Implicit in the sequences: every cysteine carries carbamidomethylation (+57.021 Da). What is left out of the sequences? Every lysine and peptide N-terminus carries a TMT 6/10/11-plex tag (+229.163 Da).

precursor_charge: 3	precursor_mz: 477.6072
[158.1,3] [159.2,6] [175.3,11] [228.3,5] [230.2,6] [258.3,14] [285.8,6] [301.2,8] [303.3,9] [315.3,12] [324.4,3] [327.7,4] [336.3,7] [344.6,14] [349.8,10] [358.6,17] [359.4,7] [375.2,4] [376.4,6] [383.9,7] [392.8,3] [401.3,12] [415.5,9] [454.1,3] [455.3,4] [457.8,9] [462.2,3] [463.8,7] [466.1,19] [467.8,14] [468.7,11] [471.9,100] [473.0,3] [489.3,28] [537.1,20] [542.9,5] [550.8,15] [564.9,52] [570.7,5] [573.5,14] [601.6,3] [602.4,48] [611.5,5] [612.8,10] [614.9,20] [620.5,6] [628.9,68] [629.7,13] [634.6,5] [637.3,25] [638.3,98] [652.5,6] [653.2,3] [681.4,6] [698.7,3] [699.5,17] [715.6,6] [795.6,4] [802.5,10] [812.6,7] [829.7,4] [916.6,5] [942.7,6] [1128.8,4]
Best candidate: ERNSILWQR (confidence 0.99)
Chemical formula: C60[13C]4H104N19[15N]O17 | Monoisotopic mass: 1429.7993 Da | Precursor mass error: +0.3 ppm | Share of listed intensity explained: 37% | From protein: Titin (Ttn, A2ASS6) | Taxon: Mus musculus | Measured neutral mass: 1429.800 Da | Order taken from the database: none
Peak annotations:
[158.1,3] [y1-17] [159.2,6] [W immonium] [175.3,11] [y1] [228.3,5] [unassigned] [230.2,6] [unassigned] [258.3,14] [b2^2+] [285.8,6] [unassigned] [301.2,8] [unassigned] [303.3,9] [y2] [315.3,12] [b3^2+] [324.4,3] [unassigned] [327.7,4] [unassigned] [336.3,7] [unassigned] [344.6,14] [unassigned] [349.8,10] [b4-18^2+ or y5-17^2+] [358.6,17] [unassigned] [359.4,7] [unassigned] [375.2,4] [unassigned] [376.4,6] [unassigned] [383.9,7] [unassigned] [392.8,3] [y6-18^2+] [401.3,12] [unassigned] [415.5,9] [b5^2+] [454.1,3] [unassigned] [455.3,4] [unassigned] [457.8,9] [unassigned] [462.2,3] [unassigned] [463.8,7] [unassigned] [466.1,19] [unassigned] [467.8,14] [unassigned] [468.7,11] [unassigned] [471.9,100] [unassigned] [473.0,3] [unassigned] [489.3,28] [y3] [537.1,20] [y8^2+] [542.9,5] [unassigned] [550.8,15] [unassigned] [564.9,52] [b7^2+] [570.7,5] [unassigned] [573.5,14] [unassigned] [601.6,3] [unassigned] [602.4,48] [y4] [611.5,5] [unassigned] [612.8,10] [unassigned] [614.9,20] [unassigned] [620.5,6] [unassigned] [628.9,68] [b8^2+] [629.7,13] [unassigned] [634.6,5] [unassigned] [637.3,25] [unassigned] [638.3,98] [unassigned] [652.5,6] [unassigned] [653.2,3] [unassigned] [681.4,6] [unassigned] [698.7,3] [unassigned] [699.5,17] [unassigned] [715.6,6] [y5] [795.6,4] [unassigned] [802.5,10] [y6] [812.6,7] [unassigned] [829.7,4] [b5] [916.6,5] [y7] [942.7,6] [b6] [1128.8,4] [b7]

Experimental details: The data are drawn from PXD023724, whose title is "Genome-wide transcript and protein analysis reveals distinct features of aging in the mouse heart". The sample originates from Mus musculus. Sample details: strain: Diversity Outbred; material: heart; mixed in run: 10 mice of ages 6, 12 and 18 months, both sexes. Digested with trypsin. Acquisition details: instrument Orbitrap Fusion, fragmentation CID. The fragment scans are low resolution (about ±0.5 m/z).